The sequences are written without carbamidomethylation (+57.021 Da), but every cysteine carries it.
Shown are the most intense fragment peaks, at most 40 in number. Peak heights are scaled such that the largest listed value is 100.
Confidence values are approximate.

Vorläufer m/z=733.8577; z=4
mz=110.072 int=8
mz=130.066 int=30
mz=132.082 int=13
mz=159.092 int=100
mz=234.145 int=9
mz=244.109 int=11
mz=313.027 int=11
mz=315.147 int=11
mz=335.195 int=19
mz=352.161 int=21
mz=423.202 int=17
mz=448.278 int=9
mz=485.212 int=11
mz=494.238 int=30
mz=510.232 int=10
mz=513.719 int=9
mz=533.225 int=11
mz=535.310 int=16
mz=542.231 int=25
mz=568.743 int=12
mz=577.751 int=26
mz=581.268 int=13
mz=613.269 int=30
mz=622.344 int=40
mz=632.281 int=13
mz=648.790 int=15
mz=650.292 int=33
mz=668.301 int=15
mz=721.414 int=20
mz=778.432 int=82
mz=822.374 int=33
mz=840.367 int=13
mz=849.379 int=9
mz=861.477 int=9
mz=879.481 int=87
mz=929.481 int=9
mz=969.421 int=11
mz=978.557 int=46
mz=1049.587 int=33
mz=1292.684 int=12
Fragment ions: 234.145 is y2 +SK; 335.195 is y3 +T; 448.278 is y4 +L; 535.310 is y5 +S; 622.344 is y6 +S; 721.414 is y7 +V; 778.432 is y8 +G; 879.481 is y9 +T; 978.557 is y10 +V; 1049.587 is y11 +A; 1292.684 is y13 +GW; 352.161 is b3 +DVH; 423.202 is b4 +A; 494.238 is b5 +A; 581.268 is b6 +S; 668.301 is b7 +S; 822.374 is b9 +PG; 969.421 is b10 +M[Oxidation]; 485.212 is b10++; 513.719 is b11++ +G; 542.231 is b12++ +G; 577.751 is b13++ +A; 613.269 is b14++ +A; 648.790 is b15++ +A; 849.379 is b19++; 159.092 is y3-H2O++; 861.477 is y9-H2O; 650.292 is b7-H2O; 533.225 is b12-H2O++; 568.743 is b13-H2O++; 840.367 is b19-H2O++; 244.109 is internal GW; 315.147 is internal WAG; 110.072 is Imm-H
Rank 1: DVHAASSPGM[Oxidation]GGAAASWAGWAVTGVSSLTSK
Confidence: confident, 99%
Formula: C126H194N36O43S
Precursor error: +6.7 ppm
Share of listed intensity explained: 91%
Backbone bonds with an ion: 24 of 30
From protein: N-terminal kinase-like protein (SCYL1, Q96KG9)
Position in protein: 553-583
Order not shown by the fragments: D1-H3, P8-G9, S16-A18, S30-K31

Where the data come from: The biological material was derived from Homo sapiens. For digestion, trypsin was used. Fragmentation = HCD.